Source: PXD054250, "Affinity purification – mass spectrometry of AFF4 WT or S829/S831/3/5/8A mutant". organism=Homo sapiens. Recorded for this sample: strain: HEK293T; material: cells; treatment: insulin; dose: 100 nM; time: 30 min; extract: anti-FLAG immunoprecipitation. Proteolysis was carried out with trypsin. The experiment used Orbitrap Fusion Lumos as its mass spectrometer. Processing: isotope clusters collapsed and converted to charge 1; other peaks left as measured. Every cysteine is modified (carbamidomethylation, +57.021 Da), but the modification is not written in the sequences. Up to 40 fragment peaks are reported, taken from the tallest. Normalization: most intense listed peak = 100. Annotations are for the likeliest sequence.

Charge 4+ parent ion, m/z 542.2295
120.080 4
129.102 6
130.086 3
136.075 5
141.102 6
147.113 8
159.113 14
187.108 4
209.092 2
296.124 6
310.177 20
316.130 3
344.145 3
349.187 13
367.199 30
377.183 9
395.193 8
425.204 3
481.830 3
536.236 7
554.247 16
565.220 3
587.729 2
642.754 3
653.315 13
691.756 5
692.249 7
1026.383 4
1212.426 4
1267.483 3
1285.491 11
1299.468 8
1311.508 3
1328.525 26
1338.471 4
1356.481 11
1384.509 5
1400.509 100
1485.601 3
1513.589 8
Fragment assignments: 147.113 y_1; 310.177 y_2; 425.204 y_3; 554.247 y_4; 653.315 y_5; 1026.383 b_9; 1285.491 b_11; 1400.509 b_12; 1513.589 b_13; 129.102 y_1-H2O; 130.086 y_1-NH3; 536.236 y_4-H2O; 1485.601 a_13; 344.145 int VED; 136.075 Imm-Y
Peptide: TSQNSELNNMQDLVEDYK with a calcium ion in place of two protons (+37.947 Da); the site is not settled (0.40)